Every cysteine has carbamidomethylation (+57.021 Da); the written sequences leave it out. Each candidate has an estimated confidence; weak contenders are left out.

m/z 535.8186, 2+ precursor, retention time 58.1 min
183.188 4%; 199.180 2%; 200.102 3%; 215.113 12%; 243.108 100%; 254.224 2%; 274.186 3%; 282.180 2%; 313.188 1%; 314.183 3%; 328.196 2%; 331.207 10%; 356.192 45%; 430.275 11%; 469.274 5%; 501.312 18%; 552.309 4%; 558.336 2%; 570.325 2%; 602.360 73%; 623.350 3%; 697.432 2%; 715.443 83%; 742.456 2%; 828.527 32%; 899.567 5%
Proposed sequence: [Carbamyl]-GAALITAVGVR
Reliability: almost certain
Modified residues: carbamylation on the N-terminus; Elemental formula: C46H83N15O14; Calculated mass: 1069.6244 Da; Explained intensity: 96%; Bonds covered: 8 of 10; Protein: Hexokinase-1 (HK1, P19367); Species: Homo sapiens; Observed mass: 1069.623 Da; Residues whose order the peaks leave open: G1-A2, V10-R11
Labelled peaks:
243.108: b3
715.443: y7
602.360: y6
356.192: b4
828.527: y8
501.312: y5
215.113: a3
430.275: y4
331.207: y3
899.567: y9
469.274: b5
552.309: b6-H2O
623.350: b7-H2O
314.183: y3-NH3
274.186: y2
697.432: y7-H2O
328.196: a4
570.325: b6

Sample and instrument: The sample material stems from Homo sapiens. Experimental condition: strain: BT-474; material: cultured breast cancer cells; extract: full proteome, hydrophilic strong anion exchange fractionation; fraction: 1. The proteins were cleaved with trypsin. MS2 fragmentation method: HCD.